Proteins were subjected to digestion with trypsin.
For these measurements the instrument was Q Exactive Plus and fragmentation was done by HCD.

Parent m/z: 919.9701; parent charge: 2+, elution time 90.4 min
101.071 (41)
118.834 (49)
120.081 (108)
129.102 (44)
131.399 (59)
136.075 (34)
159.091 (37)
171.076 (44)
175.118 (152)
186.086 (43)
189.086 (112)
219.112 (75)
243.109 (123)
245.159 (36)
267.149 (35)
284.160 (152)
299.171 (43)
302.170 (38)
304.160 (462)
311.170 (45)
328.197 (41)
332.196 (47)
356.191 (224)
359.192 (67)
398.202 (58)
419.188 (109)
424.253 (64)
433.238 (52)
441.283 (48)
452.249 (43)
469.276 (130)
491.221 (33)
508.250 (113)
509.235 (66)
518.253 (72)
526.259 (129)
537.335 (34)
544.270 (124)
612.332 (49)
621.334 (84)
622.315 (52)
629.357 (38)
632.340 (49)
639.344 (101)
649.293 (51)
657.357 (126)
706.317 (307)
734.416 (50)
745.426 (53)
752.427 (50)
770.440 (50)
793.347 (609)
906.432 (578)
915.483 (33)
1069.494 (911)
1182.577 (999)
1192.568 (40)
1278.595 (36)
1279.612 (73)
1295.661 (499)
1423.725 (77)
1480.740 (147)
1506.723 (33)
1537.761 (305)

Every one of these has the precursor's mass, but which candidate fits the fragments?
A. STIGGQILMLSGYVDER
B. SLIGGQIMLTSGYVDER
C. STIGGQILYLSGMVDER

C, i.e. STIGGQILYLSGMVDER. b and y ions matched: 16 for A, 4 for B and 20 for C.

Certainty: 99%
Peak annotations: 101.071 is Imm-Q, 136.075 is Imm-Y, 171.076 is b2-H2O, 175.118 is y1, 186.086 is int. GQ, 189.086 is b2, 243.109 is int. GGQ, 284.160 is b3-H2O, 299.171 is int. GQI, 302.170 is b3, 304.160 is y2, 356.191 is int. IGGQ, 359.192 is b4, 398.202 is b5-H2O, 419.188 is y3, 518.253 is y4, 526.259 is b6-H2O, 544.270 is b6, 629.357 is a7, 639.344 is b7-H2O, 649.293 is y5, 657.357 is b7, 706.317 is y6, 752.427 is b8-H2O, 770.440 is b8, 793.347 is y7, 906.432 is y8, 915.483 is b9-H2O, 1069.494 is y9, 1182.577 is y10, 1295.661 is y11, 1423.725 is y12, 1480.740 is y13, 1537.761 is y14